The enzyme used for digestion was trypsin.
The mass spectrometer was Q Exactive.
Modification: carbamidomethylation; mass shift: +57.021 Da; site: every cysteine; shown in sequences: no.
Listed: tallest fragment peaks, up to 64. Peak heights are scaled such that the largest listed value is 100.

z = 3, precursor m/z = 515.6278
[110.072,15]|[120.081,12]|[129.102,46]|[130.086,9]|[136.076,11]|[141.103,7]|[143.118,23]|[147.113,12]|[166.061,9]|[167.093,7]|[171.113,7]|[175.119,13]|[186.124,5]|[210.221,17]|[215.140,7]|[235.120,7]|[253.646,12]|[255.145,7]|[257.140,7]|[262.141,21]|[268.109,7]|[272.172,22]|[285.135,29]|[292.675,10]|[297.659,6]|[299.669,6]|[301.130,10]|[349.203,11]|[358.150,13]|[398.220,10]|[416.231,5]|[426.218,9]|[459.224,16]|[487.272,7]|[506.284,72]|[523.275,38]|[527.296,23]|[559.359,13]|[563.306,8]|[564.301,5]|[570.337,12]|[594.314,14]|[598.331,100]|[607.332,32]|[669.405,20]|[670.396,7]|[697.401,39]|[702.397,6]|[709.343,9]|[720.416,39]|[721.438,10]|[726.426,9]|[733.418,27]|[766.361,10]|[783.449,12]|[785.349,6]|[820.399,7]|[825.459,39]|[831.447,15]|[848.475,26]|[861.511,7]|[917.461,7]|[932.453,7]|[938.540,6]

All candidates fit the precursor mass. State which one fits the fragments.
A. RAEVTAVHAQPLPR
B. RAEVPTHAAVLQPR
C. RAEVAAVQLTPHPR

Pick C, RAEVAAVQLTPHPR.

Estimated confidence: very strong, 99%
Peak assignments: 110.07 Imm-H; 143.12 internal VA-CO; 171.11 internal VA; 175.12 y1; 215.14 internal LT; 235.12 internal PH; 253.65 y4(2+); 255.15 y2-NH3; 272.17 y2; 299.67 b6(2+); 349.20 b7(2+); 416.23 y7-NH3(2+); 506.28 y4; 527.30 b5; 570.34 a6; 598.33 b6; 607.33 y5; 669.41 a7; 697.40 b7; 720.42 y6; 825.46 b8; 831.45 y7-NH3; 848.48 y7; 938.54 b9